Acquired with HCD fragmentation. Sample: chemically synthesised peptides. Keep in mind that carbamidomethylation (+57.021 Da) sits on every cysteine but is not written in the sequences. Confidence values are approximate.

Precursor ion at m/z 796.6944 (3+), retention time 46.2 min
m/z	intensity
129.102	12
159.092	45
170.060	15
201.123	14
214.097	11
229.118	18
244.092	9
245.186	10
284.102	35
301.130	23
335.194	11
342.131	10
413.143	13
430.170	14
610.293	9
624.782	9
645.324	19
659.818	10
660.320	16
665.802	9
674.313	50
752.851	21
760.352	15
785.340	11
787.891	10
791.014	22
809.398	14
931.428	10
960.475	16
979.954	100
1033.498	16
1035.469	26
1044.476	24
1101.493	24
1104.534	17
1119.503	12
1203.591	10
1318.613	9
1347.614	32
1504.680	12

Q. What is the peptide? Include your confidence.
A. WNEPDEIWDDKTVDYFTSK (very strong)

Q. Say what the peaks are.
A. 335.194 y(3), 645.324 y(5), 760.352 y(6), 960.475 y(8), 1203.591 y(10), 1318.613 y(11), 659.818 y(11)++, 1504.680 y(12), 752.851 y(12)++, 809.398 y(13)++, 931.428 y(15)++, 979.954 y(16)++, 1044.476 y(17)++, 1101.493 y(18)++, 301.130 b(2), 430.170 b(3), 129.102 y(1)-H2O, 1035.469 y(17)-H2O++, 284.102 b(2)-NH3, 413.143 b(3)-NH3, 791.014 precursor-NH3+++, 201.123 int. TV, 244.092 int. NE, 342.131 int. EPD, 159.092 imm W

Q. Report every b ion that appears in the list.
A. b2 and b3.

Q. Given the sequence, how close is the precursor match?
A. The m/z should be 796.6937 in theory, so the error is +0.8 ppm.

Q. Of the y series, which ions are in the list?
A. y3, y5, y6, y8, y10, y11, y12, y13, y15, y16, y17 and y18.

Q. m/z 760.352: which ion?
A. The annotation at m/z 760.352 is y(6), which stands for the last 6 residues (DYFTSK), charge 1+.